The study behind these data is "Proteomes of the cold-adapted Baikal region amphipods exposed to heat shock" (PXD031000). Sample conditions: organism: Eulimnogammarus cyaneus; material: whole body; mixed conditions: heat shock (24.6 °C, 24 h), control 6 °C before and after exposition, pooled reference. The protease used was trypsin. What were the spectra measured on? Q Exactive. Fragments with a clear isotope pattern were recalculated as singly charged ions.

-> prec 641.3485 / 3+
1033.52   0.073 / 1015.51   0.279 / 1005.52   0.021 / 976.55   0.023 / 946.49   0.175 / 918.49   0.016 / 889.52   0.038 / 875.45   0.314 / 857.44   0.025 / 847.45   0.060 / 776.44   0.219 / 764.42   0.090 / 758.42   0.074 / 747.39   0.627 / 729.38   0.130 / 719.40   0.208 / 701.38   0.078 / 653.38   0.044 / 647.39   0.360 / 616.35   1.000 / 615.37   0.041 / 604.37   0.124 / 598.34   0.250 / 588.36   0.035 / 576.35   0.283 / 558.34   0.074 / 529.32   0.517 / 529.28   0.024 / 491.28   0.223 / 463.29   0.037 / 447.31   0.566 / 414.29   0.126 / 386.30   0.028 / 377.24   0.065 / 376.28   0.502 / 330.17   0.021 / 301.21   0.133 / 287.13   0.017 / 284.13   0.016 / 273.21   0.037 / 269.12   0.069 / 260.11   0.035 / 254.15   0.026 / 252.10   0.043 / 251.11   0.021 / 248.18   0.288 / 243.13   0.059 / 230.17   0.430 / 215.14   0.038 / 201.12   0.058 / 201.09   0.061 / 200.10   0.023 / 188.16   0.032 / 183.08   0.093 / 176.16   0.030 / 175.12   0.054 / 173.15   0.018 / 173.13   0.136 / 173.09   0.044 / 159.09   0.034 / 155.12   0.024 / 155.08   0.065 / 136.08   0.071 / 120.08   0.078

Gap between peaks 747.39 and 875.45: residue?
The step is 128.06; glutamine (Q) has residue mass 128.06 and matches it.

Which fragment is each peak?
376.28 is y1 +K(+229.16), 447.31 is y2 +A, 576.35 is y3 +E, 647.39 is y4 +A, 776.44 is y5 +E, 889.52 is y6 +L, 976.55 is y7 +S, 301.21 is b1 +(+229.16)-A, 414.29 is b2 +I, 529.32 is b3 +D, 616.35 is b4 +S, 747.39 is b5 +M, 875.45 is b6 +Q, 946.49 is b7 +A, 1033.52 is b8 +S, 558.34 is y3-H2O, 758.42 is y5-H2O, 598.34 is b4-H2O, 729.38 is b5-H2O, 857.44 is b6-H2O, 1015.51 is b8-H2O, 273.21 is a1, 386.30 is a2, 588.36 is a4, 719.40 is a5, 847.45 is a6, 918.49 is a7, 1005.52 is a8, 173.09 is internal EA-CO, 173.13 is internal SL-CO, 183.08 is internal EA-H2O, 200.10 is internal QA, 201.09 is internal EA, 201.12 is internal SL, 215.14 is internal LE-CO, 243.13 is internal LE, 260.11 is internal MQ, 269.12 is internal QAS-H2O, 287.13 is internal QAS, 330.17 is internal SLE, 230.17 is intact tag

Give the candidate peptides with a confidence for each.
(+229.16)-AIDSMQASLEAEAK(+229.16)
Certainty: very strong
Close rivals: n/a

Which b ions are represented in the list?
b1, b2, b3, b4, b5, b6, b7 and b8.

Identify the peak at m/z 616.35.
The ion b4 accounts for m/z 616.35: the first 4 residues (AIDS), charge 1+.

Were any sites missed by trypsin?
None were missed.

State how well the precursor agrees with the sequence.
theoretical_mz=641.3484; error=+0.2 ppm.